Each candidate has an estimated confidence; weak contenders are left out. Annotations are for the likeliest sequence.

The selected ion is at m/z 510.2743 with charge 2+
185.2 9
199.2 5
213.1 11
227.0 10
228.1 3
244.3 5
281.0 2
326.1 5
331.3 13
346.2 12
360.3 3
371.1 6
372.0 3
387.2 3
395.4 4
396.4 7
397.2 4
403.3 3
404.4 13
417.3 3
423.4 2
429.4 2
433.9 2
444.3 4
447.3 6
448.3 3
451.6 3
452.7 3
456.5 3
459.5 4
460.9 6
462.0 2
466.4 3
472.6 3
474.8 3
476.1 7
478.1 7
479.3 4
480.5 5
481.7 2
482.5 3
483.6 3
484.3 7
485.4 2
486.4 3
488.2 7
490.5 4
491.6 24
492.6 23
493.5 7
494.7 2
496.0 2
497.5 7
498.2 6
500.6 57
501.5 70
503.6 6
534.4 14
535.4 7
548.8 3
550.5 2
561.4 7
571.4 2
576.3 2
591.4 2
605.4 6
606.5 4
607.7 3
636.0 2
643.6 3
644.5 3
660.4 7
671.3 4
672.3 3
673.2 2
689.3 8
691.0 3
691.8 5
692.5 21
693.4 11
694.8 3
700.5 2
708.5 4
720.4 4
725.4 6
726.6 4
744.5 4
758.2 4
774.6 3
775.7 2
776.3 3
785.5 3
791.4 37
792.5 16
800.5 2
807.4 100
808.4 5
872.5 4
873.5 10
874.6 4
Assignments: y2 = 244.3, y3 = 331.3, y4 = 444.3, y5 = 591.4, y6 = 720.4, y7 = 807.4, y7(2+) = 404.4, b2 = 213.1, b5 = 576.3, b6 = 689.3, b7 = 776.3, b8 = 873.5, a2 = 185.2, precursor-H2O(2+) = 501.5, y7 iso1 = 808.4, b8 iso1 = 874.6
Hits:
- VISEM[+15.9949]ISPK	very strong, 99%
Formula: C44H78N10O15S | Monoisotopic mass: 1018.5369 Da | Matched intensity: 34% | Bond coverage: 7 of 8 | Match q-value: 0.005 | Residues whose order the peaks leave open: V1-I2

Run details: The study covers Bathymodiolus thermophilus and Bathymodiolus azoricus. The sample: material: gill tissue. Proteolysis was carried out with trypsin. Low-resolution MS/MS; allow 0.5 m/z on fragment masses.